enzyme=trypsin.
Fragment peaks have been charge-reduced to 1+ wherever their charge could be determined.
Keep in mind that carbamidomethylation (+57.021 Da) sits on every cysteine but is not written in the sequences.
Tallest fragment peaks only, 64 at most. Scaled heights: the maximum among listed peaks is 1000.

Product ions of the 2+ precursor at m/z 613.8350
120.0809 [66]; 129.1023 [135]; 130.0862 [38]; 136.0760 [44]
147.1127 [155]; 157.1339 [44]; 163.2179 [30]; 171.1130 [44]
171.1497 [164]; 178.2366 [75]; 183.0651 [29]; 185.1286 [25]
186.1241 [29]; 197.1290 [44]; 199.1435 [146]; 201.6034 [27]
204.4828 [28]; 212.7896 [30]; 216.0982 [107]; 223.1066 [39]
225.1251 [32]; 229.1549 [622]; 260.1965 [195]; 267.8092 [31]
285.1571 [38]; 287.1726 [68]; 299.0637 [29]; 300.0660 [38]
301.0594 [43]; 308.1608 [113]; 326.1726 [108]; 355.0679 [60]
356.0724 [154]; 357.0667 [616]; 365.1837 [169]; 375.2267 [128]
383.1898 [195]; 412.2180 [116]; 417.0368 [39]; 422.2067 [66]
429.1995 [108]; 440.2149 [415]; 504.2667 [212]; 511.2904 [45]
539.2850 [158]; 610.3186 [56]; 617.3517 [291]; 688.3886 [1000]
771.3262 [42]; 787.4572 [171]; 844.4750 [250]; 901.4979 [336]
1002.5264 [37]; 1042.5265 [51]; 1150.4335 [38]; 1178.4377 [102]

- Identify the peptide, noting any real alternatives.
  (-17.03)-QLTGGVAIEDLK - 0.99

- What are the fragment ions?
  147.1127: y1
260.1965: y2
375.2267: y3
504.2667: y4
617.3517: y5
688.3886: y6
787.4572: y7
844.4750: y8
901.4979: y9
225.1251: b2
326.1726: b3
383.1898: b4
440.2149: b5
539.2850: b6
610.3186: b7
129.1023: y1-H2O
130.0862: y1-NH3
308.1608: b3-H2O
365.1837: b4-H2O
422.2067: b5-H2O
197.1290: a2
412.2180: a5
511.2904: a6
157.1339: AI-CO internal
171.1130: VA internal
185.1286: AI internal
216.0982: TGG internal
285.1571: GGVA internal
429.1995: AIED internal